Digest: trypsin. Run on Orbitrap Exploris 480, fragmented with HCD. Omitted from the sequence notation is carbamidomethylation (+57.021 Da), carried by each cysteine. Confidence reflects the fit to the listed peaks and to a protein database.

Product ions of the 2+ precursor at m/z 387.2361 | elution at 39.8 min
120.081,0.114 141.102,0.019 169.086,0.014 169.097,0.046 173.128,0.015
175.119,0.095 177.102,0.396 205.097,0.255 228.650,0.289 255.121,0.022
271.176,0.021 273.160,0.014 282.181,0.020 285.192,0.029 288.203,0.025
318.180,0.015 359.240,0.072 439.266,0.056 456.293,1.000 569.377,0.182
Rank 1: GFLPAIR
Posterior probability: 0.99
PTMs: none
Elemental formula: C37H60N10O8
Monoisotopic mass: 772.4596 Da
Share of listed intensity explained: 98%
Bonds covered: 5 of 6
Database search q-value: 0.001
Measured neutral mass: 772.458 Da
Order taken from the database: G1-F2
Peak labels: {"120.08": "immonium F", "141.10": "int(PA-CO)", "169.10": "int(PA)", "175.12": "y1", "177.10": "a2", "205.10": "b2", "228.65": "y4++", "271.18": "y2-NH3", "282.18": "int(LPA)", "285.19": "y5++", "288.20": "y2", "318.18": "b3", "359.24": "y3", "439.27": "y4-NH3", "456.29": "y4", "569.38": "y5"}